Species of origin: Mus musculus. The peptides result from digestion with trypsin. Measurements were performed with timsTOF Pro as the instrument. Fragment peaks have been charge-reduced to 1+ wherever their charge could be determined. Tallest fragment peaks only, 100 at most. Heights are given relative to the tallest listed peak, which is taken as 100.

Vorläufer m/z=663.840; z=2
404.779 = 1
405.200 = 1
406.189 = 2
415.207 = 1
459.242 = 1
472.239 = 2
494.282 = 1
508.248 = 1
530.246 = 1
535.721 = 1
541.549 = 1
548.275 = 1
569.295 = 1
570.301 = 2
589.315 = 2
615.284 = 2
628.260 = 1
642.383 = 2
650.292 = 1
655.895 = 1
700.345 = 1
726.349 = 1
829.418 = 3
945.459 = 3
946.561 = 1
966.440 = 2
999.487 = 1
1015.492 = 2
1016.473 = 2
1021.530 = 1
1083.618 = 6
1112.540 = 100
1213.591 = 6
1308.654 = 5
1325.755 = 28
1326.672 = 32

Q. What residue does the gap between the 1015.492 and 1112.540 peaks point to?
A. The distance between the peaks is 97.048, which fits the residue mass of proline (P), 97.053.

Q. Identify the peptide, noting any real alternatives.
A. LTPADK(+86.04)AEHMK - 0.85

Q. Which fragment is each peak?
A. 1112.540 = y9; 1326.672 = parent; 1213.591 = y10; 829.418 = y6; 1015.492 = y8; 615.284 = y5; 472.239 = int(ADK(+86.04)A); 508.248 = y8++; 569.295 = int(PADK(+86.04)A); 530.246 = int(DK(+86.04)AE); 415.207 = y3

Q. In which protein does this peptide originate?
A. Lipid droplet-regulating VLDL assembly factor AUP1 (Aup1, P70295), residues 259 to 269.